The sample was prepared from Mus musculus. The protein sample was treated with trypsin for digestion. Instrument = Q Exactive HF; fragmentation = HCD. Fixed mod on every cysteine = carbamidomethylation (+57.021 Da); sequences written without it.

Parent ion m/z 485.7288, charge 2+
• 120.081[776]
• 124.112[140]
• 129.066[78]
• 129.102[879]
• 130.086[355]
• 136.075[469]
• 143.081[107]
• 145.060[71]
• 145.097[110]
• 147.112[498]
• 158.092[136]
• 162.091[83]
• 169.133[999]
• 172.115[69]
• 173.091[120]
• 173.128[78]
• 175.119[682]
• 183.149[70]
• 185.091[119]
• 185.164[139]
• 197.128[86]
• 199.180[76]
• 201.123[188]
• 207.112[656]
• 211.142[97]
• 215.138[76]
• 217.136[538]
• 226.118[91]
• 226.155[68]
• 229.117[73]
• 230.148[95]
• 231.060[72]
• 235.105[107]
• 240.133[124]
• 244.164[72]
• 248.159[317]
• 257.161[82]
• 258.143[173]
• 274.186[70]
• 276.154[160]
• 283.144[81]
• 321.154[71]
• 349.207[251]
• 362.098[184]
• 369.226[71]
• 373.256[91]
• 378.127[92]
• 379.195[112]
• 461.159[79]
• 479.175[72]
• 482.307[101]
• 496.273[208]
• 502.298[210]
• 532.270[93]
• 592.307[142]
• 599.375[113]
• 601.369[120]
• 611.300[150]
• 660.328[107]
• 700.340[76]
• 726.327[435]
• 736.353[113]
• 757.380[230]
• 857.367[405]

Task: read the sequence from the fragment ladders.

The 2+ precursor at m/z 485.7288 corresponds to a neutral mass of 969.443 Da.

y series, read from the C-terminus, starting from water plus a proton (19.018):
y1 147.112: +128.094 = K
y2 248.159: +101.047 = T
y3 349.207: +101.048 = T
y4 496.273: +147.066 = F
y5 611.300: +115.027 = D
y6 726.327: +115.027 = D
y7 857.367: +131.040 = M
MH+ minus the last y ion: 113.08 = L/I

Assigned peptide IMDDFTTK, theoretical mass 969.448 Da. Telling L from I takes more than these masses.

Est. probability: 99%
Fragment annotation:
120.081  imm(F)
129.102  y1-H2O
130.086  y1-NH3
147.112  y1
217.136  a2
230.148  y2-H2O
248.159  y2
349.207  y3
362.098  internal-MDD
378.127  internal-DDF
479.175  internal-DDFT
496.273  y4
611.300  y5
726.327  y6
857.367  y7